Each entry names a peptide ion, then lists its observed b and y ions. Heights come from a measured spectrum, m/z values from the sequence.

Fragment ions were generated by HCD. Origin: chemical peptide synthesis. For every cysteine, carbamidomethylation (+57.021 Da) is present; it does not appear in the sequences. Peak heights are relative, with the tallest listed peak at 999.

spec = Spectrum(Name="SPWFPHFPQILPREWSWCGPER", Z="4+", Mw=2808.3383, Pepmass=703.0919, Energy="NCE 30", peakList=[
    (175.119, 122, "y1"),
    (185.092, 132, "b2"),
    (371.171, 87, "b3"),
    (376.679, 95, "b6^2+"),
    (401.214, 32, "y3"),
    (450.214, 32, "b7^2+"),
    (458.236, 78, "y4"),
    (518.240, 44, "b4"),
    (562.769, 45, "b9^2+"),
    (605.298, 39, "y14^3+"),
    (615.293, 31, "b5"),
    (618.266, 81, "y5"),
    (637.649, 211, "y15^3+"),
    (686.672, 44, "y16^3+"),
    (730.330, 255, "y11^2+"),
    (732.358, 176, "y17^3+"),
    (752.352, 71, "b6"),
    (764.709, 345, "y18^3+"),
    (786.872, 174, "y12^2+"),
    (813.732, 73, "y19^3+"),
    (843.414, 259, "y13^2+"),
    (875.758, 119, "y20^3+"),
    (899.420, 76, "b7"),
    (907.444, 140, "y14^2+"),
    (955.970, 999, "y15^2+"),
    (1003.507, 30, "b16^2+"),
    (1029.504, 277, "y16^2+"),
    (1098.034, 91, "y17^2+"),
    (1146.560, 162, "y18^2+")
])

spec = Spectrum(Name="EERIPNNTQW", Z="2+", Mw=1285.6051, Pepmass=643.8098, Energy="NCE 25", peakList=[
    (205.097, 689, "y1"),
    (259.092, 40, "b2"),
    (333.156, 341, "y2"),
    (370.190, 5, "b6^2+"),
    (415.194, 253, "b3"),
    (427.212, 136, "b7^2+"),
    (434.203, 94, "y3"),
    (477.736, 449, "b8^2+"),
    (528.278, 999, "b4"),
    (541.765, 376, "b9^2+"),
    (548.246, 37, "y4"),
    (625.330, 59, "b5"),
    (662.289, 14, "y5"),
    (739.373, 201, "b6"),
    (759.342, 500, "y6"),
    (853.416, 349, "b7"),
    (872.426, 60, "y7"),
    (954.464, 592, "b8"),
    (1028.527, 58, "y8"),
    (1082.522, 787, "b9")
])

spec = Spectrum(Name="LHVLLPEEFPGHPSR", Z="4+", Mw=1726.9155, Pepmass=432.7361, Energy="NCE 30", peakList=[
    (175.119, 100, "y1"),
    (180.106, 40, "y3^2+"),
    (217.450, 11, "y6^3+"),
    (248.635, 156, "y4^2+"),
    (251.150, 452, "b2"),
    (262.151, 41, "y2"),
    (277.146, 49, "y5^2+"),
    (325.672, 849, "y6^2+"),
    (337.223, 24, "b6^2+"),
    (350.219, 999, "b3"),
    (359.204, 992, "y3"),
    (384.853, 346, "y10^3+"),
    (399.206, 211, "y7^2+"),
    (463.303, 750, "b4"),
    (463.728, 59, "y8^2+"),
    (496.263, 92, "y4"),
    (528.249, 84, "y9^2+"),
    (553.284, 242, "y5"),
    (576.387, 539, "b5"),
    (576.775, 128, "y10^2+"),
    (633.317, 40, "y11^2+"),
    (650.337, 849, "y6"),
    (797.405, 129, "y7"),
    (802.482, 11, "b7"),
    (926.448, 88, "y8"),
    (931.525, 11, "b8"),
    (1055.490, 48, "y9")
])

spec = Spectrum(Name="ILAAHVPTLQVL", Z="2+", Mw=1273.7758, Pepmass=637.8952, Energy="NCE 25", peakList=[
    (132.102, 52, "y1"),
    (227.175, 113, "b2"),
    (231.170, 355, "y2"),
    (298.213, 14, "b3"),
    (359.229, 64, "y3"),
    (402.242, 20, "b8^2+"),
    (458.784, 86, "b9^2+"),
    (472.313, 11, "y4"),
    (506.309, 31, "b5"),
    (522.814, 999, "b10^2+"),
    (572.348, 320, "b11^2+"),
    (605.377, 257, "b6"),
    (670.413, 61, "y6"),
    (702.430, 8, "b7"),
    (769.482, 8, "y7"),
    (803.477, 121, "b8"),
    (906.541, 11, "y8"),
    (916.561, 252, "b9"),
    (977.578, 10, "y9"),
    (1044.620, 819, "b10"),
    (1048.615, 90, "y10"),
    (1143.688, 46, "b11"),
    (1161.699, 12, "y11")
])

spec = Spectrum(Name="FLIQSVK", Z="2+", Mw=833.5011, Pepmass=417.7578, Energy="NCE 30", peakList=[
    (147.113, 98, "y1"),
    (246.181, 65, "y2"),
    (261.160, 193, "b2"),
    (287.682, 16, "y5^2+"),
    (333.213, 252, "y3"),
    (461.272, 195, "y4"),
    (574.356, 999, "y5"),
    (687.440, 336, "y6")
])

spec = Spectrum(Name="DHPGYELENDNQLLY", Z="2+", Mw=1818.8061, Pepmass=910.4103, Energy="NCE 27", peakList=[
    (182.081, 57, "y1"),
    (253.093, 154, "b2"),
    (295.165, 204, "y2"),
    (350.146, 5, "b3"),
    (407.167, 7, "b4"),
    (408.249, 18, "y3"),
    (471.204, 16, "b8^2+"),
    (528.225, 13, "b9^2+"),
    (536.308, 7, "y4"),
    (570.231, 32, "b5"),
    (585.739, 54, "b10^2+"),
    (642.760, 213, "b11^2+"),
    (699.273, 80, "b6"),
    (706.789, 999, "b12^2+"),
    (763.331, 355, "b13^2+"),
    (812.357, 105, "b7"),
    (819.873, 37, "b14^2+"),
    (941.400, 126, "b8"),
    (1055.443, 54, "b9"),
    (1170.470, 71, "b10"),
    (1284.513, 74, "b11"),
    (1412.571, 137, "b12"),
    (1525.655, 122, "b13"),
    (1567.728, 3, "y13"),
    (1638.740, 8, "b14")
])

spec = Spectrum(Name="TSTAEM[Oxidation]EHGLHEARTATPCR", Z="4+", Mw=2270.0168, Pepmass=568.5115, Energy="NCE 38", peakList=[
    (175.119, 230, "y1"),
    (189.087, 244, "b2"),
    (432.202, 102, "y3"),
    (466.740, 537, "y8^2+"),
    (502.585, 301, "y13^3+"),
    (531.261, 162, "y9^2+"),
    (533.250, 31, "y4"),
    (545.599, 20, "y14^3+"),
    (594.611, 103, "y15^3+"),
    (599.791, 224, "y10^2+"),
    (604.287, 104, "y5"),
    (637.625, 19, "y16^3+"),
    (656.333, 179, "y11^2+"),
    (661.304, 142, "y17^3+"),
    (684.844, 999, "y12^2+"),
    (694.986, 36, "y18^3+"),
    (705.335, 145, "y6"),
    (753.373, 542, "y13^2+"),
    (817.894, 263, "y14^2+"),
    (891.412, 74, "y15^2+")
])

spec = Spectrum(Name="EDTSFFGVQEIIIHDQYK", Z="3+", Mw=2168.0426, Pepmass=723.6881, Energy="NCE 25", peakList=[
    (147.113, 8, "y1"),
    (245.077, 69, "b2"),
    (346.124, 32, "b3"),
    (433.157, 6, "b4"),
    (438.235, 10, "y3"),
    (458.748, 7, "y7^2+"),
    (515.290, 7, "y8^2+"),
    (553.262, 27, "y4"),
    (579.811, 10, "y9^2+"),
    (580.225, 8, "b5"),
    (643.841, 94, "y10^2+"),
    (690.321, 72, "y5"),
    (693.375, 64, "y11^2+"),
    (721.886, 628, "y12^2+"),
    (795.420, 999, "y13^2+"),
    (803.405, 68, "y6"),
    (868.954, 438, "y14^2+"),
    (912.470, 250, "y15^2+"),
    (916.489, 77, "y7"),
    (962.994, 236, "y16^2+"),
    (1020.507, 37, "y17^2+"),
    (1029.573, 28, "y8"),
    (1158.615, 31, "y9"),
    (1286.674, 26, "y10")
])

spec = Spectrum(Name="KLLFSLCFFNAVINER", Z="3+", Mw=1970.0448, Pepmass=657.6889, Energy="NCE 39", peakList=[
    (175.119, 440, "y1"),
    (304.162, 47, "y2"),
    (355.270, 74, "b3"),
    (418.204, 315, "y3"),
    (502.339, 107, "b4"),
    (531.289, 999, "y4"),
    (589.371, 138, "b5"),
    (630.357, 632, "y5"),
    (701.394, 456, "y6"),
    (702.455, 173, "b6"),
    (815.437, 592, "y7"),
    (862.486, 175, "b7"),
    (962.505, 205, "y8"),
    (1009.554, 122, "b8"),
    (1109.574, 89, "y9"),
    (1156.622, 74, "b9")
])

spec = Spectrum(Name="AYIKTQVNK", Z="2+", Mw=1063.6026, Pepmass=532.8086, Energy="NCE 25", peakList=[
    (147.113, 243, "y1"),
    (235.108, 924, "b2"),
    (261.156, 364, "y2"),
    (348.192, 232, "b3"),
    (359.216, 96, "y6^2+"),
    (360.224, 77, "y3"),
    (415.758, 977, "y7^2+"),
    (459.756, 20, "b8^2+"),
    (476.287, 50, "b4"),
    (488.283, 84, "y4"),
    (497.290, 362, "y8^2+"),
    (577.334, 67, "b5"),
    (589.330, 681, "y5"),
    (705.393, 110, "b6"),
    (717.425, 999, "y6"),
    (804.461, 254, "b7"),
    (830.509, 717, "y7"),
    (918.504, 167, "b8")
])